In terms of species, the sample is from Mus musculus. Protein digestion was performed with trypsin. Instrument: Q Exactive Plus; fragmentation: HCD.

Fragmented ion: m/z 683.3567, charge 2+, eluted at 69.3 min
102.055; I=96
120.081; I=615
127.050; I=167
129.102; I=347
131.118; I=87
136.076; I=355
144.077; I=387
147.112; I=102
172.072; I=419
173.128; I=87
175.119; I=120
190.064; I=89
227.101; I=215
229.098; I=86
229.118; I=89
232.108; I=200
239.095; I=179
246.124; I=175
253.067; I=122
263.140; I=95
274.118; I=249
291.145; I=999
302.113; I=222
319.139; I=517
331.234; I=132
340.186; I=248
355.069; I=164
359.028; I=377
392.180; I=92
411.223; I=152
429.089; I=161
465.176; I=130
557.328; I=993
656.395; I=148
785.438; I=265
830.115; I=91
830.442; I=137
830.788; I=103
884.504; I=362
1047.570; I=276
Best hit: [Carbamidomethyl]-NFYVEVPELAK
Confidence: low
Lower-ranked matches: nothing close
Annotated peaks:
102.055; I=96 (immonium E)
120.081; I=615 (immonium F)
127.050; I=167 (?)
129.102; I=347 (y1-18)
131.118; I=87 (?)
136.076; I=355 (immonium Y)
144.077; I=387 (a1)
147.112; I=102 (y1)
172.072; I=419 (b1)
173.128; I=87 (?)
175.119; I=120 (?)
190.064; I=89 (?)
227.101; I=215 (internal PE)
229.098; I=86 (?)
229.118; I=89 (internal VE)
232.108; I=200 (?)
239.095; I=179 (?)
246.124; I=175 (?)
253.067; I=122 (?)
263.140; I=95 (internal YV)
274.118; I=249 (?)
291.145; I=999 (a2)
302.113; I=222 (b2-17)
319.139; I=517 (b2)
331.234; I=132 (y3)
340.186; I=248 (internal PEL)
355.069; I=164 (?)
359.028; I=377 (?)
392.180; I=92 (internal YVE)
411.223; I=152 (internal PELA)
429.089; I=161 (?)
465.176; I=130 (b3-17)
557.328; I=993 (y5)
656.395; I=148 (y6)
785.438; I=265 (y7)
830.115; I=91 (?)
830.442; I=137 (?)
830.788; I=103 (?)
884.504; I=362 (y8)
1047.570; I=276 (y9)